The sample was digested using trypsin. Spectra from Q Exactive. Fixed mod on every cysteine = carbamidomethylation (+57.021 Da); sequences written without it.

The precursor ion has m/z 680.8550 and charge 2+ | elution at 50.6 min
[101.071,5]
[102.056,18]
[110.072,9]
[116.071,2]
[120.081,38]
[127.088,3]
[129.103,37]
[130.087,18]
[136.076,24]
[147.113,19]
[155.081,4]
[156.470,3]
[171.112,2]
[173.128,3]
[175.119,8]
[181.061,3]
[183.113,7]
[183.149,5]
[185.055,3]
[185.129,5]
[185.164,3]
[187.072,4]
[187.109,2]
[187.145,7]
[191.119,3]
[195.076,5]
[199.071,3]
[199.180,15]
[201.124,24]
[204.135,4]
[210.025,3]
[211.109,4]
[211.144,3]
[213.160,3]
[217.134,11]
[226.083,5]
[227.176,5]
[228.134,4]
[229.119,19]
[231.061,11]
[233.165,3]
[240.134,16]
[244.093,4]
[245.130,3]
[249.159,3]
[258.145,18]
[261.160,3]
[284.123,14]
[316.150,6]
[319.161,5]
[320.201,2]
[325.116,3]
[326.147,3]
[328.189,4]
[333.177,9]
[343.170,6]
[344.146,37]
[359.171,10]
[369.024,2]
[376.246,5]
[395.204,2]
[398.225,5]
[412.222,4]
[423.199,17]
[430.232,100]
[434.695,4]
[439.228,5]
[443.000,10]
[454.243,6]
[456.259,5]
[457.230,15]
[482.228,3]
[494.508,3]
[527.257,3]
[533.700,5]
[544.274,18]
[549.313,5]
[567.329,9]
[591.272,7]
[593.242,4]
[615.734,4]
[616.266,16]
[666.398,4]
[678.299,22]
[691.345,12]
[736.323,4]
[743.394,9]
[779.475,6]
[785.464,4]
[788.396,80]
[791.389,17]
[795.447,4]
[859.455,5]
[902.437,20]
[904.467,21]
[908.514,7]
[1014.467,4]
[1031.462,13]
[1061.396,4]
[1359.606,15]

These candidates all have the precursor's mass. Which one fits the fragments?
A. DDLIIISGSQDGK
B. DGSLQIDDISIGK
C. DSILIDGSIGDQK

Option: A; peptide: DDLIIISGSQDGK. Matches among the b and y ions: 10 for A, 2 for B and 2 for C.

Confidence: 0.99
Interpreted peaks: y1 (147.113), y2 (204.135), y3 (319.161), y6 (591.272), y7 (678.299), y8 (791.389), y9 (904.467), b2 (231.061), b3 (344.146), b4 (457.230), y1-H2O (129.103), y1-NH3 (130.087), y2-NH3 (187.109), a3 (316.150), imm Q (101.071)
Probably mixed in: LPNNKLVEVENPFNPGEK (3+), giving b2 (211.144), y3 (333.177), y4 (430.232), b4 (439.228), y5 (544.274), y6 (691.345), b7 (779.475), y7 (788.396), y8 (902.437), b8 (908.514)